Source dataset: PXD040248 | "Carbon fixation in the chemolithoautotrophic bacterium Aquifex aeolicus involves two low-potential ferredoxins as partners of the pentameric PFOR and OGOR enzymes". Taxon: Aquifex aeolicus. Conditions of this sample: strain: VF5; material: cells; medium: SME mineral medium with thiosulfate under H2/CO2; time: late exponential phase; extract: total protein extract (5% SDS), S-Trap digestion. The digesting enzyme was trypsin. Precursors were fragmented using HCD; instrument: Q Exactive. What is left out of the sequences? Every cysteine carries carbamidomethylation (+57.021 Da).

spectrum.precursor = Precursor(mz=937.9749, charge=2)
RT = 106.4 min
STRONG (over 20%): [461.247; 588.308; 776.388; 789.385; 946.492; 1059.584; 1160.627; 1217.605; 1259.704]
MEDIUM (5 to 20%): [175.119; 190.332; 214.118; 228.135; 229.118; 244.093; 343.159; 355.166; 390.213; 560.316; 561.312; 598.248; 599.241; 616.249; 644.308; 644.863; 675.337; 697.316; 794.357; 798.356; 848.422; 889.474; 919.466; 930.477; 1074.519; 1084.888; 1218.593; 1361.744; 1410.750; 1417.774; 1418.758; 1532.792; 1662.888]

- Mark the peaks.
  175.119 y1
461.247 y4
560.316 y5
675.337 y6
776.388 y7
889.474 y8
946.492 y9
1059.584 y10
1160.627 y11
1259.704 y12
1417.774 y14
1532.792 y15
214.118 b2
343.159 b3
598.248 b6-H2O
697.316 b7-H2O
798.356 b8-H2O
244.093 internal-NE

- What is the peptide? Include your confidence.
  VNEDGTVTLGLTDVGQTR (confidence 0.99)

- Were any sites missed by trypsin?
  The peptide contains none.

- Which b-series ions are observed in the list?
  b2 and b3.